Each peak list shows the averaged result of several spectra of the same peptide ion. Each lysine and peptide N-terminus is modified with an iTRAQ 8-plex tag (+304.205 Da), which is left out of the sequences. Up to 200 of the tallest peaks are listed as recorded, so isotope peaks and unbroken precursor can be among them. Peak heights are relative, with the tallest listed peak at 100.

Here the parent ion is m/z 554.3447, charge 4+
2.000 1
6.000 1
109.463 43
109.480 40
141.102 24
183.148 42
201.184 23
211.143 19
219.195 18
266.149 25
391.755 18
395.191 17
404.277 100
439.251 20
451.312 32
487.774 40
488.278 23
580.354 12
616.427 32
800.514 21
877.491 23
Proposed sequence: VLVTTVIPLPPAEEK - good, 90%
Modifications: only the fixed ones | Chemical formula: C89[13C]14H176N22[15N]2O28 | Intensity explained: 71% | Protein's organism: Arabidopsis thaliana | Stretches of unproven order: L2-V3, T4-L9, P11-E13
Fragment ions: 183.148 internal IP-CO, 211.143 internal IP, 266.149 internal PPA, 395.191 internal PPAE, 404.277 b1, 439.251 y5 2+, 451.312 y1, 487.774 y6 2+, 488.278 y6 2+ isotope, 580.354 y2, 616.427 b3, 800.514 b5-H2O, 877.491 y5

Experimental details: The sample derives from Arabidopsis thaliana. Peptides were fragmented with HCD.